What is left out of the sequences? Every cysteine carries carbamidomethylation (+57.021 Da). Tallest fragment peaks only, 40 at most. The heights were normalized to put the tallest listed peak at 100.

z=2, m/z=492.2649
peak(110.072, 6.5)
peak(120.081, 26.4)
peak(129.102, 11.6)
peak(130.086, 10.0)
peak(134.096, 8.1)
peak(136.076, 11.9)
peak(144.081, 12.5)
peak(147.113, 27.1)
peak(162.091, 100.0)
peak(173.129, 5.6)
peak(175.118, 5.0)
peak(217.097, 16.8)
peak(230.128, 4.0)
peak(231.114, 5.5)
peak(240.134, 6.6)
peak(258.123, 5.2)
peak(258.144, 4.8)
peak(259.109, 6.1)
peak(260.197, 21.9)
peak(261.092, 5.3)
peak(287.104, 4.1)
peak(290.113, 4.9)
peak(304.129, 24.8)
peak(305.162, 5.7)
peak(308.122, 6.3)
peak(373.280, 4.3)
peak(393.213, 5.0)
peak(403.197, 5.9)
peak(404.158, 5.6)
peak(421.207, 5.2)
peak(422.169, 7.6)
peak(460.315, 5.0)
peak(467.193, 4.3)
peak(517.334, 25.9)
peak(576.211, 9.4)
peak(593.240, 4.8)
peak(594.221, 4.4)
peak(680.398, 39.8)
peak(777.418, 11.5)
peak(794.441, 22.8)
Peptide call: [Acetyl]-FNYGSIIK
Est. probability: 99%
Modifications: acetylation on the N-terminus
Molecular formula: C47H70N10O13
Monoisotopic mass: 982.5124 Da
Matched intensity: 78%
Backbone bonds with an ion: 7 of 7
From protein: Carboxypeptidase A1 (CPA1, P15085)
Measured neutral mass: 982.515 Da
Peak annotations: 120.081 is immonium F; 129.102 is y1-H2O; 130.086 is y1-NH3; 136.076 is immonium Y; 147.113 is y1; 162.091 is a1; 240.134 is int(GSI-H2O); 258.144 is int(GSI); 260.197 is y2; 287.104 is b2-NH3; 290.113 is int(YGS-H2O); 304.129 is b2; 308.122 is int(YGS); 373.280 is y3; 421.207 is int(YGSI); 422.169 is int(NYGS); 460.315 is y4; 467.193 is b3; 517.334 is y5; 593.240 is b5-H2O; 594.221 is b5-NH3; 680.398 is y6; 777.418 is y7-NH3; 794.441 is y7

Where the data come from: Organism: Homo sapiens. Cleavage enzyme: trypsin. Fragmentation method: HCD.